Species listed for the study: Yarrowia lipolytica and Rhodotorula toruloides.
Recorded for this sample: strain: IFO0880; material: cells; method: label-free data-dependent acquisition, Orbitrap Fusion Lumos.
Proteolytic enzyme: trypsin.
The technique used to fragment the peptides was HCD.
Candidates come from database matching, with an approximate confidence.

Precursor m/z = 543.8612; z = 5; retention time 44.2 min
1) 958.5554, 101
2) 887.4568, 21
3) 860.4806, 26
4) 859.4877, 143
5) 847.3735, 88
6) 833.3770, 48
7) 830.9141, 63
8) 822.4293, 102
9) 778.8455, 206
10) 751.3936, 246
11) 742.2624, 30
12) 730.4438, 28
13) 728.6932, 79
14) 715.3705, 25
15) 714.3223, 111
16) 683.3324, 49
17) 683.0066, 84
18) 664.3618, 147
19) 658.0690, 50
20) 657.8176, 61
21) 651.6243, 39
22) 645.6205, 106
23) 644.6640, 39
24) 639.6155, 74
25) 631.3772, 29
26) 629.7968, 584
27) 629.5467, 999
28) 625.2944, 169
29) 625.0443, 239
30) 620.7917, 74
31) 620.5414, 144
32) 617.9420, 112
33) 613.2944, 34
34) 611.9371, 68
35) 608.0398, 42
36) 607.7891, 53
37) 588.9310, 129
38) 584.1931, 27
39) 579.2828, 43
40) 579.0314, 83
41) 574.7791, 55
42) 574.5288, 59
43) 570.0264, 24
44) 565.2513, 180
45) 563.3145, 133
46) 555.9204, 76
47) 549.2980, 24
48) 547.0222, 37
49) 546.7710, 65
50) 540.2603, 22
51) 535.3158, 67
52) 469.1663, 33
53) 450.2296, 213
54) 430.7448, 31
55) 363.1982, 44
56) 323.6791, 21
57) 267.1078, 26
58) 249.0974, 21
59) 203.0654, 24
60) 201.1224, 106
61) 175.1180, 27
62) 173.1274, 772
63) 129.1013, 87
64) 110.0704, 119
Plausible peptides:
- SLSDEHDSALSTLRDEHASTLSSTR	99%
Chemical formula: C109H179N35O46
Monoisotopic mass: 2714.2743 Da
Error: -1.7 ppm
Share of listed intensity explained: 32%
Precursor neutral mass: 2714.270 Da
Order not fixed by the main ion series: S1-L2, S3-E5, S8-A9, S11-H17, S23-T24
Peak labels: 173.1274 is a2, 751.3936 is y7, 450.2296 is y4, 664.3618 is y6, 563.3145 is y5, 110.0704 is Imm-H, 201.1224 is b2, 822.4293 is y8, 683.0066 is y19+++, 728.6932 is y20+++, 830.9141 is y15++, 363.1982 is y3, 644.6640 is y18+++, 469.1663 is internal SDEH, 175.1180 is y1, 540.2603 is precursor-H2O^5, 323.6791 is y6-H2O++, 887.4568 is y16++